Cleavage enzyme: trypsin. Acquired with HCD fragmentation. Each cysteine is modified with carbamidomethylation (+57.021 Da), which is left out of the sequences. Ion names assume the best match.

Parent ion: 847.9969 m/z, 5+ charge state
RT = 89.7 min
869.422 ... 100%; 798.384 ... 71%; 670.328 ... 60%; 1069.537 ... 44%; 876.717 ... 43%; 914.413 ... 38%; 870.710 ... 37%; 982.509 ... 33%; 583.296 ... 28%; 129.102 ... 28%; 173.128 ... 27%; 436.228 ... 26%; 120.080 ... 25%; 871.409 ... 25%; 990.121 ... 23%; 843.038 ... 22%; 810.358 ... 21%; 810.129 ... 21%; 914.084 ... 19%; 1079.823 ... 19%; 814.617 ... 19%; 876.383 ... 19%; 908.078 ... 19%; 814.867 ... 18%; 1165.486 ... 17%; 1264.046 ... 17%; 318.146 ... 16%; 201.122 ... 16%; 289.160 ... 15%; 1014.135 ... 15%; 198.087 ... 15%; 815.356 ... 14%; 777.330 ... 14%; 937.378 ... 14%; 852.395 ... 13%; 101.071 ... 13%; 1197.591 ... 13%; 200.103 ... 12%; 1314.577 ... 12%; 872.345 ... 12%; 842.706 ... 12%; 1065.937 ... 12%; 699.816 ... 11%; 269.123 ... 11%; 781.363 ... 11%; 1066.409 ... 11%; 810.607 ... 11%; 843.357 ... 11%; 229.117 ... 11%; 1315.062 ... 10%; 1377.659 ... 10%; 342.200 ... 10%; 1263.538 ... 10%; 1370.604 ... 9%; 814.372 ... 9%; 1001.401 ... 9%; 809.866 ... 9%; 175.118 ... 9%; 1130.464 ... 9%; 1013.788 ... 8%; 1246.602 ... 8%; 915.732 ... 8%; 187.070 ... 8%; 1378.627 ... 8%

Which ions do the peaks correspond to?
175.12 → y1 +R
289.16 → y2 +N
436.23 → y3 +F
583.30 → y4 +F
670.33 → y5 +S
798.38 → y6 +Q
869.42 → y7 +A
982.51 → y8 +L
1069.54 → y9 +S
1197.59 → y10 +Q
699.82 → b11 2+
872.35 → b14 2+ +DDD
1001.40 → b16 2+ +EE
1065.94 → b17 2+ +E
1165.49 → b19 2+ +KA
777.33 → b19 3+
1263.54 → b21 2+ +PV
842.71 → b21 3+
876.38 → b22 3+ +T
1370.60 → b23 2+ +L
914.08 → b23 3+
990.12 → b25 3+ +LD
1013.79 → b26 3+ +A
781.36 → y6-NH3
852.40 → y7-NH3
173.13 → int VT-CO
187.07 → int DA
200.10 → int AQ
201.12 → int VT
229.12 → int LD
342.20 → int LLD
101.07 → imm(Q)
120.08 → imm(F)
843.04 → b21 3+ M+1
876.72 → b22 3+ M+1
914.41 → b23 3+ M+1
1264.05 → b21 2+ M+1

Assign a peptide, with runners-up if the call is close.
KLPREEEEEEEDDDEEEKAPVTLLDAQSLAQSFFNR - 0.99

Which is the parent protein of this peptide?
Protein phosphatase 1F (PPM1F, P49593), residues 97 to 132.

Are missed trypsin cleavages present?
3 (after K1, R4 and K18).

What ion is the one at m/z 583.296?
The peak at m/z 583.296 comes from y4, that is, the last 4 residues (FFNR), charge 1+.

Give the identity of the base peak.
The peak at m/z 869.422 is y7: the last 7 residues (AQSFFNR), charge 1+.